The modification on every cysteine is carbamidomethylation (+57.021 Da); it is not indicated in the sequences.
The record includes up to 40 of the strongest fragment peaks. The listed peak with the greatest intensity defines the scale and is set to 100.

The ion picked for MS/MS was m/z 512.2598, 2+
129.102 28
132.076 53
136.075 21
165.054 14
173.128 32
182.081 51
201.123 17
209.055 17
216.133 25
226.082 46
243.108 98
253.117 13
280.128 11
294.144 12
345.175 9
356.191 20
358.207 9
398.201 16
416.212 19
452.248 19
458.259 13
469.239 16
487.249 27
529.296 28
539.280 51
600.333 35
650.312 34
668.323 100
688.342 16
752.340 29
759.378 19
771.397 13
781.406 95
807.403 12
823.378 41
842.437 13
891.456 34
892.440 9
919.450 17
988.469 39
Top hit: NQIESKAAY
Certainty: confident
Could also be: none
PTMs: none | Theoretical neutral mass: 1022.5033 Da | Mass error: +1.7 ppm | Intensity explained: 59% | Bond coverage: 6 of 8 | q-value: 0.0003
Assignments: immonium Y = 136.075, y(1)+ = 182.081, int(SK) = 216.133, b(2)-NH3+ = 226.082, b(2)+ = 243.108, y(2)+ = 253.117, int(ESK) = 345.175, b(3)+ = 356.191, int(SKAA) = 358.207, int(ESKA) = 416.212, y(4)+ = 452.248, int(IESK) = 458.259, y(5)+ = 539.280, y(6)-H2O+ = 650.312, y(6)+ = 668.323, b(7)+ = 771.397, y(7)+ = 781.406, b(8)+ = 842.437, y(8)-H2O+ = 891.456, y(8)-NH3+ = 892.440

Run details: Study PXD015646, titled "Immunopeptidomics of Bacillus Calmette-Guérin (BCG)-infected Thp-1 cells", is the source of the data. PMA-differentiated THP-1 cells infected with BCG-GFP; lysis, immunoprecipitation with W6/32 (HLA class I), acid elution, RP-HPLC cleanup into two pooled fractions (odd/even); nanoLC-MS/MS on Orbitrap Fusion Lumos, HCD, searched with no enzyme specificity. The sample: organism: Homo sapiens infected with Mycobacterium bovis BCG; strain: THP-1; material: macrophage-like cells (PMA-differentiated); treatment: infection with BCG-GFP; extract: HLA class I-bound peptides (W6/32 immunoprecipitation); fraction: pooled odd HPLC fractions. The spectra come from peptides that were not subjected to protease digestion. Mass spectrometer: Orbitrap Fusion Lumos.